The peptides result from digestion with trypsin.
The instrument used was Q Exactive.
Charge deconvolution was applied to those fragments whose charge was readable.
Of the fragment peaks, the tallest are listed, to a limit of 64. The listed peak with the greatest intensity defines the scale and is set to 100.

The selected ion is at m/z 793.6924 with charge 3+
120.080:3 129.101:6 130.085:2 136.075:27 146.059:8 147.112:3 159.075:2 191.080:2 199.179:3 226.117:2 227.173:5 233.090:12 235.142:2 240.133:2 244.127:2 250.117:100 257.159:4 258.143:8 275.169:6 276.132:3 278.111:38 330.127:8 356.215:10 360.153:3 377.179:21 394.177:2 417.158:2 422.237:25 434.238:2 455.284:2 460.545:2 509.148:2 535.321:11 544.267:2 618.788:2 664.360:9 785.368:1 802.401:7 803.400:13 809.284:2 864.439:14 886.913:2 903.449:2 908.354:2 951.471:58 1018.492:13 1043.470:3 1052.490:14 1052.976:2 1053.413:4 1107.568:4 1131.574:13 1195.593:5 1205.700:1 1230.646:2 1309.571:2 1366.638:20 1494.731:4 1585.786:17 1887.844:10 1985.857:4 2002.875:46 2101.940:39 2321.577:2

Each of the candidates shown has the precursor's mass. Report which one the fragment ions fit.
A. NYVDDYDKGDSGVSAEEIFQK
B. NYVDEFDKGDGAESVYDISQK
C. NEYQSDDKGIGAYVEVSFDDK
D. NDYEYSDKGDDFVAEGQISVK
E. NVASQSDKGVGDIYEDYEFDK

Answer: A

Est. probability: 99%
Fragment assignments:
| m/z | ion |
|---|---|
| 250.117 | a2 |
| 951.471 | y8 |
| 2002.875 | y18 |
| 2101.940 | y19 |
| 278.111 | b2 |
| 136.075 | imm. Y |
| 422.237 | y3 |
| 377.179 | b3 |
| 1366.638 | y13 |
| 864.439 | y7 |
| 535.321 | y4 |
| 1887.844 | y17 |
| 664.360 | y5 |
| 330.127 | internal VDD |
| 258.143 | y2-17 |
| 275.169 | y2 |
| 129.101 | y1-18 |
| 1494.731 | y14 |
| 257.159 | y2-18 |
| 1985.857 | y18-17 |
| 1053.413 | b9-17 |
| 1107.568 | y10 |
| 360.153 | b3-17 |
| 120.080 | imm. F |
| 276.132 | internal FQ |
| 147.112 | y1 |
| 244.127 | internal DK |
| 417.158 | internal SAEE |
| 886.913 | y16(2+) |
| 509.148 | internal DDYD |
| 159.075 | internal SA |
| 130.085 | y1-17 |